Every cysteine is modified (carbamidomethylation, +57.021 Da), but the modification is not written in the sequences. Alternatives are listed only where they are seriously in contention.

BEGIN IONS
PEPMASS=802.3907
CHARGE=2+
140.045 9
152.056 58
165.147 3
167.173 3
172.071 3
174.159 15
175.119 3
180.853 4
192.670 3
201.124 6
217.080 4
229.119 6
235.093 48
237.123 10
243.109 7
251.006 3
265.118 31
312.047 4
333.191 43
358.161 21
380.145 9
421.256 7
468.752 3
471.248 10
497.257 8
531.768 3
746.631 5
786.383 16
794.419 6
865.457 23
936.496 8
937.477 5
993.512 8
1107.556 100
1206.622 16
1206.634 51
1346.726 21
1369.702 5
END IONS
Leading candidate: VLAHPEFAAGNVYTD (0.99)
Mods: none
Elemental formula: C73H106N18O23
Monoisotopic mass: 1602.7678 Da
Error: -0.6 ppm
Bond coverage: 8 of 14
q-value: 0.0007
Protein: Methylcrotonoyl-CoA carboxylase subunit alpha, mitochondrial (mccc-1, O45430)
Species: Caenorhabditis elegans
Peptide ends: one end was not made by the enzyme
Stretches of unproven order: V1-H4, P5-F7, T14-D15
Explained peaks:
172.071	int(GN)
217.080	y2-H2O
235.093	y2
237.123	int(YT-CO)
243.109	int(AGN)
265.118	int(YT)
380.145	y3-H2O
421.256	b4
468.752	b9^2
497.257	b10^2
794.419	b7
865.457	b8
936.496	b9
993.512	b10
1107.556	b11
1206.622	b12
1369.702	b13

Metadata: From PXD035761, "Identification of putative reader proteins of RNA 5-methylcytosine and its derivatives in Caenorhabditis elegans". Sampled organism(s): Caenorhabditis elegans. Sample details: material: whole worm lysate, RNA bait pulldown; time: gravid adult; medium: NGM plates with E. coli HB101. Peptides were generated by digestion with trypsin. The data come from Q Exactive. Processing: isotope clusters collapsed and converted to charge 1; other peaks left as measured.